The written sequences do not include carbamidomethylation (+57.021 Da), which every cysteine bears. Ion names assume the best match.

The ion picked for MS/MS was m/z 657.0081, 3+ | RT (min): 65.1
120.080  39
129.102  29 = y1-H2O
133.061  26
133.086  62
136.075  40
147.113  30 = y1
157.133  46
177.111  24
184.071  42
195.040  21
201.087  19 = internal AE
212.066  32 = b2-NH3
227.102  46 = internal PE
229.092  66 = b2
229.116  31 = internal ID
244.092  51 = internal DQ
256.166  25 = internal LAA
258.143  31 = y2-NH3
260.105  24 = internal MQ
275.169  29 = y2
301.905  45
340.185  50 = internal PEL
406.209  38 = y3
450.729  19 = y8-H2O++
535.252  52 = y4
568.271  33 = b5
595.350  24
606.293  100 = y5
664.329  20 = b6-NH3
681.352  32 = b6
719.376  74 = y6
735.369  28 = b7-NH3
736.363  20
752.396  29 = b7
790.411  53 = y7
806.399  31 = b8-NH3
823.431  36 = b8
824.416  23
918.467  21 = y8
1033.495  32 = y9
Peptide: NNPELLAAIDQAIAEMQK
Confidence: 0.99
Calculated monoisotopic mass: 1967.9986 Da
Neutral mass: 1968.002 Da

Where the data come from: Digestion was done with trypsin. Acquisition details: instrument Q Exactive, fragmentation HCD.